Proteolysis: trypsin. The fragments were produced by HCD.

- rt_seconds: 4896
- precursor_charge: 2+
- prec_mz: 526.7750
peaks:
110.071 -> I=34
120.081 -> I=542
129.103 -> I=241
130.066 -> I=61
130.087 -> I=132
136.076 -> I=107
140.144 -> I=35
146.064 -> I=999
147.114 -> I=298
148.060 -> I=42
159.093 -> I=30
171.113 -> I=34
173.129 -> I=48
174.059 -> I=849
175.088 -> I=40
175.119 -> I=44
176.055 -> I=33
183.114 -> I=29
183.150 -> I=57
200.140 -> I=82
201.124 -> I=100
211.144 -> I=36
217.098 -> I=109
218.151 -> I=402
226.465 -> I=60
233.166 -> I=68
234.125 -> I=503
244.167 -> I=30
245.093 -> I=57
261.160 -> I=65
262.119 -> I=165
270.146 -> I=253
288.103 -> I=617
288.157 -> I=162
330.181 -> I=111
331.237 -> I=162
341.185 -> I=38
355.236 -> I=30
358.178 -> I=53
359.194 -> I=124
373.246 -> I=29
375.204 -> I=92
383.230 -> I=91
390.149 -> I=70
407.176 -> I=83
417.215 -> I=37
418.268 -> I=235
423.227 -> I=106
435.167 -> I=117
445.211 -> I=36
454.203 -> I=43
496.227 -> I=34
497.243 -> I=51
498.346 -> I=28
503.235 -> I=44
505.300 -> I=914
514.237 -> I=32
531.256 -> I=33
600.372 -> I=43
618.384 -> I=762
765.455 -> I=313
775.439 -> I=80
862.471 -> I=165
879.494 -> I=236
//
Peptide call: (ac)-MNFLSSLAK
Match probability: 99%
Also possible: none found
Theoretical neutral mass: 1051.5372 Da | Bonds covered: 8 of 8 | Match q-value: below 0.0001 | Stretches of unproven order: none
What each peak is: 147.114 [y(1)], 218.151 [y(2)], 331.237 [y(3)], 418.268 [y(4)], 505.300 [y(5)], 618.384 [y(6)], 765.455 [y(7)], 383.230 [y(7) 2+], 879.494 [y(8)], 174.059 [b(1)], 288.103 [b(2)], 435.167 [b(3)], 129.103 [y(1)-H2O], 130.087 [y(1)-NH3], 200.140 [y(2)-H2O], 201.124 [y(2)-NH3], 600.372 [y(6)-H2O], 862.471 [y(8)-NH3], 146.064 [a(1)], 407.176 [a(3)], 233.166 [internal FL-CO], 234.125 [internal NF-CO], 261.160 [internal FL], 262.119 [internal NF], 270.146 [internal LSS-H2O], 288.157 [internal LSS], 359.194 [internal SSLA], 375.204 [internal NFL], 120.081 [imm(F)]